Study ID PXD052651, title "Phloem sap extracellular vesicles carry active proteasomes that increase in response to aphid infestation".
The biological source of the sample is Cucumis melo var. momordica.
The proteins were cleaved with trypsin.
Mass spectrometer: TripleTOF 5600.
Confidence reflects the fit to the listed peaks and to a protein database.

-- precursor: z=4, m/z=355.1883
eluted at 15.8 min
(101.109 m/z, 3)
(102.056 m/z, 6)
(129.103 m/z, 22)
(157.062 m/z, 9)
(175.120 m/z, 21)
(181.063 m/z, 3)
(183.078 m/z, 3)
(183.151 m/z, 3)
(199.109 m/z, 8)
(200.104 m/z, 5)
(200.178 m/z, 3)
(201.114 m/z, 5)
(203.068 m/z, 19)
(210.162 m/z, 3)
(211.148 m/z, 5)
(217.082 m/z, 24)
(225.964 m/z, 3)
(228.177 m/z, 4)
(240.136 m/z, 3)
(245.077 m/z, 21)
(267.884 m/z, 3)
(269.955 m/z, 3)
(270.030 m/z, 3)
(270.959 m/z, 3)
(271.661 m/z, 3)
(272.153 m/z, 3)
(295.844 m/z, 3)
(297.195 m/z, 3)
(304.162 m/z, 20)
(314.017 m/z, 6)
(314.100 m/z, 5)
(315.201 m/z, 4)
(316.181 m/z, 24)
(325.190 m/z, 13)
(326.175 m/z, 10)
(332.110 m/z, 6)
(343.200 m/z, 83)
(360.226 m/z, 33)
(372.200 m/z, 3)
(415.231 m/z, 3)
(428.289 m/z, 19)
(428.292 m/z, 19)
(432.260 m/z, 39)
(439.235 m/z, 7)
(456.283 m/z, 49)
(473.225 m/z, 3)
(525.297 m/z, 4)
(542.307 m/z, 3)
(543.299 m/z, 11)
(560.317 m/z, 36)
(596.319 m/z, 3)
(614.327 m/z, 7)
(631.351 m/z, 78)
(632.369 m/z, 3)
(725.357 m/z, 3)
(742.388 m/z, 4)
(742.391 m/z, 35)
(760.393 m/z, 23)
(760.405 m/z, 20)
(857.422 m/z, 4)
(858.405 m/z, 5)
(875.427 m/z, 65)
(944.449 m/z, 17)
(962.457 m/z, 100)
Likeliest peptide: KVDISDEAQKER
Estimated confidence: firm
Modifications: none; Elemental formula: C58H100N18O23; Theoretical neutral mass: 1416.7209 Da; Backbone bonds with an ion: 9 of 11; Observed mass: 1416.724 Da
Peak annotations: 102.056 E immonium; 175.120 y1; 200.104 internal-AQ; 200.178 a2; 203.068 internal-SD; 210.162 b2-H2O; 211.148 b2-NH3; 217.082 internal-DE-CO; 245.077 internal-DE; 271.661 y4-H2O²⁺; 272.153 y4-NH3²⁺; 304.162 y2; 314.100 internal-SDE-H2O; 315.201 a3; 316.181 y5²⁺; 325.190 b3-H2O; 326.175 b3-NH3; 332.110 internal-SDE; 343.200 b3; 372.200 b10³⁺; 415.231 y3-NH3; 428.289 a4; 432.260 y3; 456.283 b4; 473.225 y8-NH3²⁺; 525.297 b5-H2O; 542.307 y4-H2O; 543.299 y4-NH3; 560.317 y4; 614.327 y5-NH3; 631.351 y5; 742.388 y6-H2O; 760.393 y6; 857.422 y7-H2O; 875.427 y7; 944.449 y8-H2O; 962.457 y8